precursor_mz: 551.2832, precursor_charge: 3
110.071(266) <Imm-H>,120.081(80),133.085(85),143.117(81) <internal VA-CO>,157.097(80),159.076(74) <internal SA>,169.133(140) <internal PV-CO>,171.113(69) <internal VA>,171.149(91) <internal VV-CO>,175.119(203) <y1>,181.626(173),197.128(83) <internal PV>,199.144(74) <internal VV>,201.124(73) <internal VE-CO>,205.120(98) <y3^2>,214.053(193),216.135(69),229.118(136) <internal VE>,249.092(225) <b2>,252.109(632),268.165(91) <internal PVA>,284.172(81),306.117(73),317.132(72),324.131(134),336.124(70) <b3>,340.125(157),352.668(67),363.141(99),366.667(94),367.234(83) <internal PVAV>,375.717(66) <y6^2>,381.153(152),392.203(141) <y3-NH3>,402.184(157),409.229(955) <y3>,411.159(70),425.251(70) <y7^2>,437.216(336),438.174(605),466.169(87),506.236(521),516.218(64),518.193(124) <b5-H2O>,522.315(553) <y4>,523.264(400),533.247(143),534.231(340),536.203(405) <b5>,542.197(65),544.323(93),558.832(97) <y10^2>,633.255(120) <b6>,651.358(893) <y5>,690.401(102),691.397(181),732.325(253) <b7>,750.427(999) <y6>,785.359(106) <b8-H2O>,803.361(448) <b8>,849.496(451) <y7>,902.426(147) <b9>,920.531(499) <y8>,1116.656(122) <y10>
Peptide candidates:
1. TM(ox)SAEPVAVVELPHR | 0.90
Precursor error: -7.4 ppm
Bond coverage: 11 of 14
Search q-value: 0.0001
Measured neutral mass: 1650.828 Da

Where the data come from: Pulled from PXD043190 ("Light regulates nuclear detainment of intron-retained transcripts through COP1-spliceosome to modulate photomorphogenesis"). Sample from Arabidopsis thaliana. Experimental condition: genotype: DCS1 overexpression (YFP tag); treatment: immunoprecipitation bait DCS1 (YFP tag). The digest was prepared with trypsin. Data were collected with HCD fragmentation on Orbitrap Fusion.